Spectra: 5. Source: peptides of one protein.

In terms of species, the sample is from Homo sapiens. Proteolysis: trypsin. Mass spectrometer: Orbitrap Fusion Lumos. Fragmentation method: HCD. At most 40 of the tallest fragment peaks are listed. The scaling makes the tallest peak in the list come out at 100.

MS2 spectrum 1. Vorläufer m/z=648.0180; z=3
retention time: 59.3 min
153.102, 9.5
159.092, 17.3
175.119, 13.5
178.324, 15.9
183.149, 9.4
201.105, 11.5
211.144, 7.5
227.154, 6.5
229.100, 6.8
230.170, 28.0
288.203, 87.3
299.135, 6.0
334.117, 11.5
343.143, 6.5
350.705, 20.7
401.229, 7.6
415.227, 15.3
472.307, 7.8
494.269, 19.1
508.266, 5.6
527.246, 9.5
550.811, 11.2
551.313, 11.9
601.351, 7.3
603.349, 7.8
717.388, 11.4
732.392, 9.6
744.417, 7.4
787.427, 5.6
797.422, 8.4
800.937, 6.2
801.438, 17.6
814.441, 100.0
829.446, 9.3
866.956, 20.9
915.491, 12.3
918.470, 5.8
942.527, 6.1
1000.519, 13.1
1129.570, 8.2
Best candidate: LPMNK(tmt)EWPSNLDLR (98%)
Assignments: 175.119 y1, 288.203 y2, 717.388 y6, 814.441 y7, 1000.519 y8, 1129.570 y9, 800.937 y11^2, 211.144 b2, 942.527 b6, 797.422 y7-NH3, 183.149 a2, 201.105 int(PM-CO), 229.100 int(PM), 299.135 int(PSN), 343.143 int(PMN), 472.307 int(NK(tmt)), 527.246 int(PSNLD), 601.351 int(NK(tmt)E), 603.349 int(MNK(tmt)), 732.392 int(MNK(tmt)E), 787.427 int(NK(tmt)EW), 829.446 int(PMNK(tmt)E), 159.092 imm W, 230.170 cleaved tag

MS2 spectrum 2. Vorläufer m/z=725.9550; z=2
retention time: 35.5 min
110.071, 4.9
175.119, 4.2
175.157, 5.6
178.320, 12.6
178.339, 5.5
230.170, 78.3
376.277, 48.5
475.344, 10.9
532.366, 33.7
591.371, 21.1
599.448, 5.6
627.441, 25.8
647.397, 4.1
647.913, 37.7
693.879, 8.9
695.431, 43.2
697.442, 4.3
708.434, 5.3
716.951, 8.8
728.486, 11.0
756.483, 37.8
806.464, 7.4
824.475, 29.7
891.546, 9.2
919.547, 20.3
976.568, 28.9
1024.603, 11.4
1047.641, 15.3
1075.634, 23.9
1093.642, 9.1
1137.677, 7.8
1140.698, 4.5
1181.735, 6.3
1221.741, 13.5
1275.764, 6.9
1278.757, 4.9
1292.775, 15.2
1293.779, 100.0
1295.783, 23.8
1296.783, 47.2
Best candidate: GVLK(tmt)EYGVK(tmt) (99%)
Assignments: 376.277 y1, 475.344 y2, 532.366 y3, 695.431 y4, 824.475 y5, 1181.735 y6, 591.371 y6^2, 647.913 y7^2, 697.442 y8^2, 627.441 b4, 756.483 b5, 919.547 b6, 976.568 b7, 1075.634 b8, 806.464 y5-H2O, 599.448 a4, 728.486 a5, 1047.641 a8, 716.951 prec-H2O^2, 230.170 cleaved tag

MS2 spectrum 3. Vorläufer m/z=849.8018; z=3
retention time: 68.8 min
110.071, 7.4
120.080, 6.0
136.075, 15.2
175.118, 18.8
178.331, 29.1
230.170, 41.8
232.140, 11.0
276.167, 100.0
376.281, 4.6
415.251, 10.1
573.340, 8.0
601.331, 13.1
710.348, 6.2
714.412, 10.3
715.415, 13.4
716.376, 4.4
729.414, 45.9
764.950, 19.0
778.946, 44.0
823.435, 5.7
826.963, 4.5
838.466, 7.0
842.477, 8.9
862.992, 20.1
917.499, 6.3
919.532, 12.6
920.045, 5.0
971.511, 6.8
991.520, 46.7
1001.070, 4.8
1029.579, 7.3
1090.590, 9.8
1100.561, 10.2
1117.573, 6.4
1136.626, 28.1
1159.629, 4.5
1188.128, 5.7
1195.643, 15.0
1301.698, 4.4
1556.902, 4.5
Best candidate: (tmt)-GQWLQEEK(tmt)VPAIYGVDTR (99%)
Assignments: 175.118 y1, 276.167 y2, 710.348 y6, 823.435 y7, 991.520 y9, 1090.590 y10, 917.499 y14^2, 415.251 b2, 601.331 b3, 714.412 b4, 842.477 b5, 971.511 b6, 1100.561 b7, 729.414 b8^2, 1556.902 b9, 778.946 b9^2, 862.992 b11^2, 919.532 b12^2, 1001.070 b13^2, 1029.579 b14^2, 1136.626 b16^2, 715.415 y11-H2O^2, 573.340 a3, 136.075 imm Y, 230.170 cleaved tag

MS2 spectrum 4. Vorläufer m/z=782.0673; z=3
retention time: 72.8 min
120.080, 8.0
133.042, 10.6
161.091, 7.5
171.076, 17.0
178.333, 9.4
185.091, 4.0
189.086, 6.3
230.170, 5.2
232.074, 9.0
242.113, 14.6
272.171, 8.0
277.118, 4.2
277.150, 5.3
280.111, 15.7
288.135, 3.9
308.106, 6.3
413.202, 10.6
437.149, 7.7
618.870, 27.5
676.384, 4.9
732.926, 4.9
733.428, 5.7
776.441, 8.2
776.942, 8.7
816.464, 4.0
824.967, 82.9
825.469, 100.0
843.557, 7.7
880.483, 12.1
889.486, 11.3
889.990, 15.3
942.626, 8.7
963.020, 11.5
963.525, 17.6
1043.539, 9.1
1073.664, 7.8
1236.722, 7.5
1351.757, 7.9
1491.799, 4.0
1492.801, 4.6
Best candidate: TSAC(cam)FEPSLDYMVTK(tmt)IPR (99%)
Assignments: 272.171 y2, 843.557 y5, 942.626 y6, 1073.664 y7, 1236.722 y8, 618.870 y8^2, 1351.757 y9, 676.384 y9^2, 732.926 y10^2, 776.441 y11^2, 824.967 y12^2, 889.486 y13^2, 963.020 y14^2, 189.086 b2, 880.483 y13-H2O^2, 171.076 b2-H2O, 242.113 b3-H2O, 161.091 a2, 185.091 int(PS), 232.074 int(AC(cam)), 277.118 int(FE), 280.111 int(C(cam)F-CO), 308.106 int(C(cam)F), 413.202 int(PSLD), 437.149 int(C(cam)FE), 120.080 imm F, 133.042 imm C(cam), 230.170 cleaved tag, 733.428 y10^2 iso1, 776.942 y11^2 iso1, 825.469 y12^2 iso1, 889.990 y13^2 iso1, 963.525 y14^2 iso1

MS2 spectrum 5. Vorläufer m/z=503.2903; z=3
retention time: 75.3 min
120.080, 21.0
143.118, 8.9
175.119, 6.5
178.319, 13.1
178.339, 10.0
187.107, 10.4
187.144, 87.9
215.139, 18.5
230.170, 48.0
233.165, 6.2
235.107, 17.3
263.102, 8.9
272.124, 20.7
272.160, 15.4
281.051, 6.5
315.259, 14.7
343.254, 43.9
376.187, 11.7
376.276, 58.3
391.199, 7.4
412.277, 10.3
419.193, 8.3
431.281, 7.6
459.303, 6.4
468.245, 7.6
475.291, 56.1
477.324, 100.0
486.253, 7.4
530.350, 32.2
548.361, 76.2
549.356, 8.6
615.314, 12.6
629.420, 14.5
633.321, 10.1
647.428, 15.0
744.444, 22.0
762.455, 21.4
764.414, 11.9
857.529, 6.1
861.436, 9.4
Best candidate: TLGVDFIDVATK(tmt) (99%)
Assignments: 376.276 y1, 477.324 y2, 548.361 y3, 647.428 y4, 762.455 y5, 215.139 b2, 272.160 b3, 486.253 b5, 633.321 b6, 861.436 b8, 530.350 y3-H2O, 629.420 y4-H2O, 744.444 y5-H2O, 857.529 y6-H2O, 468.245 b5-H2O, 615.314 b6-H2O, 187.144 a2, 235.107 int(DF-CO), 263.102 int(DF), 272.124 int(GVD), 376.187 int(DFI), 419.193 int(GVDF), 120.080 imm F, 230.170 cleaved tag

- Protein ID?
  Carbamoyl-phosphate synthase [ammonia], mitochondrial (CPS1, P31327).

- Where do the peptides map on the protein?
  GQWLQEEKVPAIYGVDTR (150-167), GVLKEYGVK (524-532), TSACFEPSLDYMVTKIPR (758-775), LPMNKEWPSNLDLR (827-840), TLGVDFIDVATK (1270-1281).

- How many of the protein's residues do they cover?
  Coverage by residue: 71 of 1500 (5%).